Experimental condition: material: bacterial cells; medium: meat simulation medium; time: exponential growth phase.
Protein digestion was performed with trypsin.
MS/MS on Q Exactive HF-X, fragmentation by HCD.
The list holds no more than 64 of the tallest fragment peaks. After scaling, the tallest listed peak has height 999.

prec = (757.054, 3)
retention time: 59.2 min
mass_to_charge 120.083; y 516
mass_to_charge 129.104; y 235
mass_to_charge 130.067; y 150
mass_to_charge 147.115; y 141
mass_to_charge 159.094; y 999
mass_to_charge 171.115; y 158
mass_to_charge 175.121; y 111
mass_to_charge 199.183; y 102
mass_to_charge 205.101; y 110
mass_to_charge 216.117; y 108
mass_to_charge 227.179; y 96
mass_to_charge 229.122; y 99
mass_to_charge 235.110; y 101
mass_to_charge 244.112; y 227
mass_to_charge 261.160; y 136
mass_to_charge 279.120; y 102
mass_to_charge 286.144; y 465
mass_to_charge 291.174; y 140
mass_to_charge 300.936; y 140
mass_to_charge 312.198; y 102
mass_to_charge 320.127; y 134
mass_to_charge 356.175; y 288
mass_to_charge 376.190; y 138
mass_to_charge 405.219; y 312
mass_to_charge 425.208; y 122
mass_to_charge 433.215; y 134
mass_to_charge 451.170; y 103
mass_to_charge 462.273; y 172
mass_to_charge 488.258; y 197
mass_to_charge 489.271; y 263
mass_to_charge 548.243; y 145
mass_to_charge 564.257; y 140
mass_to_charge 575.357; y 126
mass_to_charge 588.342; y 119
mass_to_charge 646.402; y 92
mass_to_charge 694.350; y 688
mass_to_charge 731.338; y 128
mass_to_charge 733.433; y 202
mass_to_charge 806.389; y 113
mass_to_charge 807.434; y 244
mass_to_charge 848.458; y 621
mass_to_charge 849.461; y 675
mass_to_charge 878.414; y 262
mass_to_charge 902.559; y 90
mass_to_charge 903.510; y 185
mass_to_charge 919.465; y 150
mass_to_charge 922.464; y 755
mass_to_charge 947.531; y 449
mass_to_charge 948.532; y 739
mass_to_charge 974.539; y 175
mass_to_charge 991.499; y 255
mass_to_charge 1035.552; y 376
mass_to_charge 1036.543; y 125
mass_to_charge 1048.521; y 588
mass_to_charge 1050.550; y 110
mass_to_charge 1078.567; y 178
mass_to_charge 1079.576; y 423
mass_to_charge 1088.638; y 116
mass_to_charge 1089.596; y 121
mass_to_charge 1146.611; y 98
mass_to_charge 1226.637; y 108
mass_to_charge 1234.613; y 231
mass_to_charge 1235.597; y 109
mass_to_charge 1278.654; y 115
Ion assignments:
mz,ion
147.115,y1 +K
425.208,y3 +YD
694.350,y6 +PTA
807.434,y7 +L
922.464,y8 +D
1035.552,y9 +I
1278.654,y11 +GW
731.338,b8
878.414,b9 +F
991.499,b10 +L
1048.521,b11 +G
1234.613,b12 +W
129.104,y1-18
312.198,int. LPT
376.190,int. DFL
548.243,int. PTAYD
120.083,F immonium
159.094,W immonium
Rank 1: KGTGQGSDFLGWIDLPTAYDK
Conf.: 99%
Formula: C103H153N25O33 | Monoisotopic mass: 2268.1063 Da | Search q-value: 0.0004 | Protein: Glucose-6-phosphate isomerase (pgi, A0A2R8A240) | Protein's organism: Carnobacterium divergens | Measured neutral mass: 2268.140 Da | Order not shown by the fragments: K1-D8, P16-A18, Y19-D20
Likely also present: LGDFMVDSALSSLR (2+), giving b2 171.115, y1 175.121, b3 286.144, b4 433.215, y4 462.273, b5 564.257, y5 575.357, y7 733.433, y8 848.458, y9 947.531, y10 1078.567